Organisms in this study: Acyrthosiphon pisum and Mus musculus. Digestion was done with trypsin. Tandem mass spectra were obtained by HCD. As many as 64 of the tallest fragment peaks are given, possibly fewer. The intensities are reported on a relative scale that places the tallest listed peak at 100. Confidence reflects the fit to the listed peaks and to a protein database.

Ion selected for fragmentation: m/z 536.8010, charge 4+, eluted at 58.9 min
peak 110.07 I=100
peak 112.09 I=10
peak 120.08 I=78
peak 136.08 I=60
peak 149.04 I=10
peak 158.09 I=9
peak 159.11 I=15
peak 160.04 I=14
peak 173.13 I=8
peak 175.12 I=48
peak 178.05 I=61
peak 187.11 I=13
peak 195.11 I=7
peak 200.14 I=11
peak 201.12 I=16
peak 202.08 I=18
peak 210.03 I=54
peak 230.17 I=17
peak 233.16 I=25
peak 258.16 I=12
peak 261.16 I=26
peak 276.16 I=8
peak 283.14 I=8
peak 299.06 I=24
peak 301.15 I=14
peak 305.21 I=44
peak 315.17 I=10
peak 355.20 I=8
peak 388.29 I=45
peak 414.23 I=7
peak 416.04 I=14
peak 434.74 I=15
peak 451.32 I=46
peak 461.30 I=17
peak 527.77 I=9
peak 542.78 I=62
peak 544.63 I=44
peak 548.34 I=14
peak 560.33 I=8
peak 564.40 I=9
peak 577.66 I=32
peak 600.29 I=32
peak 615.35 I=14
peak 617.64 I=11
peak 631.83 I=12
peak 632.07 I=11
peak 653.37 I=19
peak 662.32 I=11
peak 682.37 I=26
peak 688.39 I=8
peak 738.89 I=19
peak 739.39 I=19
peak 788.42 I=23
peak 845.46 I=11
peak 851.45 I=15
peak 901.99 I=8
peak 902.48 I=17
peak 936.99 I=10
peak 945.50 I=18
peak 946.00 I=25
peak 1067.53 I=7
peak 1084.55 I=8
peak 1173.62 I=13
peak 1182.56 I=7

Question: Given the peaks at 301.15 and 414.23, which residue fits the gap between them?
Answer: The residue matching the gap of 113.08 is leucine or isoleucine (L/I), residue mass 113.08.

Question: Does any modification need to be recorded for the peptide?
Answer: Yes, modified as follows: a TMTpro tag on K6.

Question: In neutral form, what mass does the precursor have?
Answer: A neutral mass of 2143.175 Da follows from (m/z − 1.00728) × 4.

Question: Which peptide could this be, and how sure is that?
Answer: VSNLVK(+304.21)DSEYQFRVR (prob. 0.99)

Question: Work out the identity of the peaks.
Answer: 120.08 [imm. F], 542.78 [y(8)^2+], 136.08 [imm. Y], 175.12 [y(1)], 305.21 [whole tag], 544.63 [y(10)^3+], 600.29 [y(9)^2+], 577.66 [y(11)^3+], 682.37 [y(14)^3+], 653.37 [y(13)^3+], 434.74 [y(6)^2+], 159.11 [a(2)], 851.45 [y(6)-17], 615.35 [y(12)^3+], 301.15 [b(3)], 187.11 [b(2)], 112.09 [imm. R-17], 315.17 [int. SNL], 158.09 [y(1)-17], 560.33 [y(4)-17], 688.39 [y(5)-17], 1084.55 [y(8)], 283.14 [b(3)-18], 1067.53 [y(8)-17], 1182.56 [y(9)-17], 414.23 [b(4)]